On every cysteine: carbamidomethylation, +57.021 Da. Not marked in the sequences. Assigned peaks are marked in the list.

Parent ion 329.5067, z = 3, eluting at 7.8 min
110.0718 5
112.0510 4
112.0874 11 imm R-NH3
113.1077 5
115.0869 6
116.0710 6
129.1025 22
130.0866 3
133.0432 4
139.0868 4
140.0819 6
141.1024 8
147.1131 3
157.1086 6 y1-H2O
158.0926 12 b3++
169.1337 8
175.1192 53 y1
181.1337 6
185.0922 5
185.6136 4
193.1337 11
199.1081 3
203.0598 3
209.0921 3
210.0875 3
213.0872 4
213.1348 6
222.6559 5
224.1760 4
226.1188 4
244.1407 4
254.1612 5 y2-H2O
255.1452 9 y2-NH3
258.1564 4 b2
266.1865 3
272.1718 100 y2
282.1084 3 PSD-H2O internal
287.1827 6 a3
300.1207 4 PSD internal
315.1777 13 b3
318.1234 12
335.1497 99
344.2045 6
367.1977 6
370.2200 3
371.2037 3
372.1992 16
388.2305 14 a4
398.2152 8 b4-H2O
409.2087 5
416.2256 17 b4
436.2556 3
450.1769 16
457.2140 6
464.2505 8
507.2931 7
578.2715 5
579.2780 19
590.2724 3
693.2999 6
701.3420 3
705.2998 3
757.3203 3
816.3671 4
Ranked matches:
#1 RTGTPSDPR [very high, 98%]
Modified residues: none | Calculated mass: 985.4941 Da | Share of listed intensity explained: 40% | Cleavages seen: 5 of 8 | Neutral mass: 985.498 Da | Order not fixed by the main ion series: R1-T2, P5-D7

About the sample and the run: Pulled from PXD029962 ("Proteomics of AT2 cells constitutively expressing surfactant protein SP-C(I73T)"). Sample species: Mus musculus. Sample conditions: strain: C57BL/6J; material: isolated lung alveolar type 2 cells; genotype: Sftpc I73T knock-in (I73T/CreERT). The proteins had been digested by trypsin. The peptide ions were fragmented by HCD; the mass spectrometer was Q Exactive HF.